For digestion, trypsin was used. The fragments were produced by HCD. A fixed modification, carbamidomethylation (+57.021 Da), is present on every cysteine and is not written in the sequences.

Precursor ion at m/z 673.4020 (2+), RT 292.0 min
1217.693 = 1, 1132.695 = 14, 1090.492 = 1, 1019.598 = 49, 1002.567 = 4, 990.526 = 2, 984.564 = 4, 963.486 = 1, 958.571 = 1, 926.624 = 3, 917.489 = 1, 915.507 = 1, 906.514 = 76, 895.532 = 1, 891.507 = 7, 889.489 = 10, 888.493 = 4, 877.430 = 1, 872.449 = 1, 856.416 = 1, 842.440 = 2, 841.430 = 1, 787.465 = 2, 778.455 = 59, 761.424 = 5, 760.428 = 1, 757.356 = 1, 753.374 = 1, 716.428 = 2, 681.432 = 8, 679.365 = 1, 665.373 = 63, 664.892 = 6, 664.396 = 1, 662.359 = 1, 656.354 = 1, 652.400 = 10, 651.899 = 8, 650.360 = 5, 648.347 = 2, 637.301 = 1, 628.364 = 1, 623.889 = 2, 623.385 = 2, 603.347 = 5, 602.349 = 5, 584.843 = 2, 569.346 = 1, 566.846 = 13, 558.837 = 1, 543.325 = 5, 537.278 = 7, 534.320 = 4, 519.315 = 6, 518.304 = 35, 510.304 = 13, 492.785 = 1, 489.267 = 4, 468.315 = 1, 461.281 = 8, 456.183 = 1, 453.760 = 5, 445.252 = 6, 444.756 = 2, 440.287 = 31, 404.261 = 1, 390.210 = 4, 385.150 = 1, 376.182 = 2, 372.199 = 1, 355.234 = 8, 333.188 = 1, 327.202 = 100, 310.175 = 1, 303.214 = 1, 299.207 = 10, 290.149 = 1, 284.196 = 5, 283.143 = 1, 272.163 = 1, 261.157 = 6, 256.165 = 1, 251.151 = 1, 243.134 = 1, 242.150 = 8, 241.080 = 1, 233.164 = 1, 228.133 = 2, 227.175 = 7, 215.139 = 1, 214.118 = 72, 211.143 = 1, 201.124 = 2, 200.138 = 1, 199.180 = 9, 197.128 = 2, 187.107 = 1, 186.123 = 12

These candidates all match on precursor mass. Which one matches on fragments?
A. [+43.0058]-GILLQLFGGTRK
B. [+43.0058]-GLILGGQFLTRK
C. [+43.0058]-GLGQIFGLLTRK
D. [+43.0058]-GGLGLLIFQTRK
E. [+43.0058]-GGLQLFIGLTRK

Answer A: [+43.0058]-GILLQLFGGTRK.

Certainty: 0.99
Interpreted peaks: 303.21: y2; 404.26: y3; 461.28: y4; 518.30: y5; 665.37: y6; 333.19: y6(2+); 778.46: y7; 906.51: y8; 453.76: y8(2+); 1019.60: y9; 510.30: y9(2+); 566.85: y10(2+); 623.39: y11(2+); 214.12: b2; 327.20: b3; 440.29: b4; 681.43: b6; 648.35: y6-NH3; 761.42: y7-NH3; 889.49: y8-NH3; 444.76: y8-H2O(2+); 445.25: y8-NH3(2+); 1002.57: y9-NH3; 186.12: a2; 299.21: a3; 664.40: parent-H2O(2+); 664.89: parent-NH3(2+); 199.18: IL-CO internal; 227.18: IL internal; 233.16: LF-CO internal; 242.15: LQ internal; 261.16: LF internal; 355.23: LLQ internal; 372.20: GGTR internal; 468.32: ILLQ internal; 623.89: y11(2+) M+1